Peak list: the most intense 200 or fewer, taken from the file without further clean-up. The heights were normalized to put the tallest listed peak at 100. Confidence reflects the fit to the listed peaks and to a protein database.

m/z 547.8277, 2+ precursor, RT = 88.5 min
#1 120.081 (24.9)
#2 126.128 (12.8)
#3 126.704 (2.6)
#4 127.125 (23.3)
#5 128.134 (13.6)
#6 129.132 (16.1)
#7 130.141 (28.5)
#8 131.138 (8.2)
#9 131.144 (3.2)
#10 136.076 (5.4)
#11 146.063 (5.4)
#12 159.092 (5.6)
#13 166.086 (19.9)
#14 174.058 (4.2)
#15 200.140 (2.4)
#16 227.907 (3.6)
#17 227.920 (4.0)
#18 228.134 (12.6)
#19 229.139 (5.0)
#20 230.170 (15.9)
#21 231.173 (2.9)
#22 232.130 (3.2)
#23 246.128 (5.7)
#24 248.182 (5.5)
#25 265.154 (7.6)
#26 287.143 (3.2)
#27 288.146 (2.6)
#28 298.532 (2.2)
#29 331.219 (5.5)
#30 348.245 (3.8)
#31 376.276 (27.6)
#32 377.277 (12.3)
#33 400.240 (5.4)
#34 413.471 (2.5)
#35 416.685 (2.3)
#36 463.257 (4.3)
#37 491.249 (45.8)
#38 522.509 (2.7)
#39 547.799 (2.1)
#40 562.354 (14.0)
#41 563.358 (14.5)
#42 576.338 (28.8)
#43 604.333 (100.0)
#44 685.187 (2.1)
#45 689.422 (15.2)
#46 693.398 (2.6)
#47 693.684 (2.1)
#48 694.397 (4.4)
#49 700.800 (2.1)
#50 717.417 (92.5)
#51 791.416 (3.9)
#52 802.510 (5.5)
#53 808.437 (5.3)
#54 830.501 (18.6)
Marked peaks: imm(F) (120.08), reporter (126.13), reporter (127.13), reporter (128.13), reporter (129.13), reporter (130.14), reporter (131.14), reporter (131.14), y1 (166.09), whole tag (230.17), whole tag+i (231.17), y2 (265.15), b1 (331.22), a2 (463.26), b2 (491.25), a3 (576.34), b3 (604.33), a4 (689.42), b4 (717.42), a5 (802.51), b5 (830.50)
Best hit: [TMT6plex]-TC[Carbamidomethyl]LLIVF [0.98]
Mods: a TMT 6/10/11-plex tag on the N-terminus and carbamidomethylation on C2 | Theoretical neutral mass: 1093.6408 Da | Share of listed intensity explained: 73% | Cleavages seen: 6 of 6 | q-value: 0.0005 | Precursor neutral mass: 1093.641 Da | Termini: one end was not made by the enzyme

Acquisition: Source species: Homo sapiens. The study asks how N-glycosylation and ER quality control factors limit plasma membrane trafficking of PMP22 and its Charcot-Marie-Tooth disease variants. Myc-tagged wild type, glycosylation-deficient N41Q and unstable L16P PMP22 were expressed in HEK293 cells and co-immunoprecipitated with anti-myc beads; interacting proteins were quantified by TMT 6-plex against mock (untagged) controls. Conditions of this sample: strain: HEK293; material: cell lysate; treatment: anti-myc co-immunoprecipitation (PMP22 bait); extract: anti-myc immunoprecipitate; method: TMT 6-plex, MudPIT LC-MS/MS. Protease used: trypsin. Dissociation method: HCD.